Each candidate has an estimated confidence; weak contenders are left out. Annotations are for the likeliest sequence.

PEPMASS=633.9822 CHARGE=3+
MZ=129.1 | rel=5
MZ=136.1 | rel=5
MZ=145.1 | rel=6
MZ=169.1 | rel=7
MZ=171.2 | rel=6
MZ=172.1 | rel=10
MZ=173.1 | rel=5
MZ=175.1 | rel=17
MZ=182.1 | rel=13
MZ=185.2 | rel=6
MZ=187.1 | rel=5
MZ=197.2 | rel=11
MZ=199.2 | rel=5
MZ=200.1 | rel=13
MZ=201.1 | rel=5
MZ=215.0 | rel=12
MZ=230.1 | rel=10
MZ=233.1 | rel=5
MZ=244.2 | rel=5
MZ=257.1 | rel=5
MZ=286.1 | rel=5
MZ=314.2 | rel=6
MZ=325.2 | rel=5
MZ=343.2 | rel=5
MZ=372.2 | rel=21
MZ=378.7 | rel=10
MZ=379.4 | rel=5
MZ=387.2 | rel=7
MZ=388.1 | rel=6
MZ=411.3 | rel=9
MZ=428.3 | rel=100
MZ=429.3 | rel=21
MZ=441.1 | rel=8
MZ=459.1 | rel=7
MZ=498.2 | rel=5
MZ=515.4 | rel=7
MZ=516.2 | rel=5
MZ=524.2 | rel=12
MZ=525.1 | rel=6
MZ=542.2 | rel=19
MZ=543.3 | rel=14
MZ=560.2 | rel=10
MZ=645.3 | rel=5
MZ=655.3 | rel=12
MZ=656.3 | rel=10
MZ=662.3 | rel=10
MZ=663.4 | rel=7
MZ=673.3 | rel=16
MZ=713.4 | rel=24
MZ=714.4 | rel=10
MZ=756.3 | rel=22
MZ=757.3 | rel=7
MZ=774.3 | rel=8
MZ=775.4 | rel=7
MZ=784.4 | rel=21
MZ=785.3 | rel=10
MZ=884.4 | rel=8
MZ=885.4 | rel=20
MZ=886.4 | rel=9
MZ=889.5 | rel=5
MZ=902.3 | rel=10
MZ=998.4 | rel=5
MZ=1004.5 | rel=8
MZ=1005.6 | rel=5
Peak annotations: {"y1 +R": 175.1, "y4 +SLS[Phospho]": 542.2, "y6 +VD": 756.3, "y7 +E": 885.4, "y8 +I": 998.4, "b3 +QDK": 372.2, "b4 +S": 459.1, "b4(2+)": 230.1, "b6 +LT": 673.3, "b7 +T": 774.3, "y2-17": 325.2, "y4-18": 524.2, "b4-18": 441.1, "b6-18": 655.3, "a6": 645.3, "y6(2+) or b7-18(2+)": 378.7}
Candidate: QDKSLTTKIEVDSLS[Phospho]R
Chance of being right: 0.45
Lower-ranked matches: QDKSLTTKIEVDS[Phospho]LSR, 0.45
Too few site-determining ions to place the modification firmly.
Precursor neutral mass: 1898.925 Da

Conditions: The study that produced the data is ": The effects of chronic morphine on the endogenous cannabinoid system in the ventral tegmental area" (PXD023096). Taxonomy: Rattus norvegicus. Experimental condition: strain: Sprague Dawley; material: ventral tegmental area tissue; extract: RIPA lysate, SDS-PAGE in-gel trypsin digest. Instrument: Orbitrap Fusion Lumos. Fragments were measured at unit resolution, so match them within 0.5 m/z.